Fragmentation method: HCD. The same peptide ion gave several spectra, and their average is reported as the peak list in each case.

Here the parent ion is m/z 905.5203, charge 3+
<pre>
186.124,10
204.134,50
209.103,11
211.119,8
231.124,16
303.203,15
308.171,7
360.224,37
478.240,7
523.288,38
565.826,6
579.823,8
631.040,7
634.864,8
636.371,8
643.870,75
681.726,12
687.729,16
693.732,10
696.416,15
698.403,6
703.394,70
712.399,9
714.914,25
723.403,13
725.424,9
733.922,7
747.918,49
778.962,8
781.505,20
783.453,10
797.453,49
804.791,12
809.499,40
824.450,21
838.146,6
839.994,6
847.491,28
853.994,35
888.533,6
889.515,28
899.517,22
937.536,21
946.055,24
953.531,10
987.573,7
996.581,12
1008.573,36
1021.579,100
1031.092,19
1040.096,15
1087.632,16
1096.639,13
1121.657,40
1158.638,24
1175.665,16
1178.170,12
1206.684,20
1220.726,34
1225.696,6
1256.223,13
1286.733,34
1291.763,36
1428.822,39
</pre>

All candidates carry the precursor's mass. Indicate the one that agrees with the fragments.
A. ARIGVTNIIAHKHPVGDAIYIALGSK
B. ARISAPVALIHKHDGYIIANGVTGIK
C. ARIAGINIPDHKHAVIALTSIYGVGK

The answer is C, ARIAGINIPDHKHAVIALTSIYGVGK. The counts of b and y ions that match are 2 for A, 0 for B and 36 for C.

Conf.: firm, 99%
Interpreted peaks:
y2 204.134
y3 303.203
y4 360.224
y5 523.288
y6 636.371
y7 723.403
y8 824.450
y9 937.536
y10 1008.573
y11 1121.657
y12 1220.726
y13 1291.763
y14 1428.822
y14^2 714.914
y15^2 778.962
y16^2 847.491
y18^2 953.531
b7 696.416
b8 809.499
b10 1021.579
b11 1158.638
b11^2 579.823
b12 1286.733
b12^2 643.870
b13^2 712.399
b14^2 747.918
b15^2 797.453
b16^2 853.994
b17^2 889.515
b18^2 946.055
b19^2 996.581
b20^2 1040.096
b21^2 1096.639
b22^2 1178.170
b23^2 1206.684
b24^2 1256.223
y2-H2O 186.124
b2-NH3 211.119
b9-H2O 888.533
b12-H2O^2 634.864
b13-H2O^2 703.394
b19-H2O^2 987.573
b20-H2O^2 1031.092
b21-H2O^2 1087.632
a8 781.505
parent-H2O^3 899.517
HA internal 209.103
HAV internal 308.171
PDHK internal 478.240